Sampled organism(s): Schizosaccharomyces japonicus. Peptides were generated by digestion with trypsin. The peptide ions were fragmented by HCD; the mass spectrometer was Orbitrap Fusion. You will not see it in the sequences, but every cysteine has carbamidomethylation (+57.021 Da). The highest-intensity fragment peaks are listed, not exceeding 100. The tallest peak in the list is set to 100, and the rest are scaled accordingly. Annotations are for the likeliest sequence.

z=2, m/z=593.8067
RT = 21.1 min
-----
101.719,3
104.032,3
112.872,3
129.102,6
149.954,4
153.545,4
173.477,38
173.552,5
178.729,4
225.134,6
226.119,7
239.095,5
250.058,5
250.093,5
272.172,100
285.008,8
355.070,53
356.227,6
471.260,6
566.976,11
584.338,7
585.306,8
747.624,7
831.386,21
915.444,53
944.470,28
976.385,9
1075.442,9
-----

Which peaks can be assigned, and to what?
- y2, 272.172
- y7, 831.386
- y8, 944.470
- b3, 356.227
- b4, 471.260
- b5, 584.338
- b8, 915.444
- b2-H2O, 225.134
- b2-NH3, 226.119

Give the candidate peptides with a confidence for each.
NKLDISEDPR (prob. 99%)

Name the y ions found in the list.
y2, y7 and y8.

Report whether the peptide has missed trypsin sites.
The count is 1, after K2.